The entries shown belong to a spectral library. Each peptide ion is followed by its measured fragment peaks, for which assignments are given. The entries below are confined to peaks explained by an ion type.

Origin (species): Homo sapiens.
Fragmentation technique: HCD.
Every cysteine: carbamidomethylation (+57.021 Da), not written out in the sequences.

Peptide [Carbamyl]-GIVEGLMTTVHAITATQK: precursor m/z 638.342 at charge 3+
- 143.117 (7) int. GL-CO
- 147.112 (8) y1
- 171.112 (6) int. GL
- 185.164 (5) int. IV-CO
- 186.123 (20) a2
- 187.071 (3) int. EG
- 201.122 (12) int. TV
- 209.102 (1) int. HA
- 213.159 (3) int. IV
- 214.118 (100) b2
- 215.085 (1) int. MT-H2O
- 229.117 (20) int. VE
- 233.094 (1) int. MT
- 257.159 (3) y2-H2O
- 258.143 (5) y2-NH3
- 275.169 (4) y2
- 285.190 (12) a3
- 286.139 (13) int. VEG
- 300.153 (7) int. EGL
- 302.151 (1) int. GLM
- 313.185 (47) b3
- 338.180 (1) int. TVH
- 342.200 (1) int. IVE
- 376.217 (7) y3
- 399.221 (3) int. IVEG
- 403.199 (2) int. GLMT
- 435.244 (12) y8++
- 442.227 (8) b4
- 447.254 (6) y4
- 484.778 (3) y9++
- 499.249 (12) b5
- 530.288 (3) y5-H2O
- 535.299 (8) y10++
- 548.301 (17) y5
- 576.817 (1) y11-H2O++
- 577.314 (1) y11-NH3++
- 585.826 (17) y11++
- 612.329 (3) b6
- 642.339 (5) y12-H2O++
- 651.345 (21) y12++
- 661.385 (11) y6
- 707.886 (6) y13++
- 708.390 (6) y13++ M+1
- 732.424 (20) y7
- 736.397 (45) y14++
- 791.911 (17) y15-H2O++
- 800.918 (25) y15++
- 841.945 (3) y16-NH3++
- 850.454 (11) y16++
- 852.452 (1) y8-NH3
- 869.480 (32) y8
- 968.548 (13) y9
- 1069.597 (11) y10
- 1170.647 (10) y11
- 1301.678 (5) y12
Chance of being right: 99%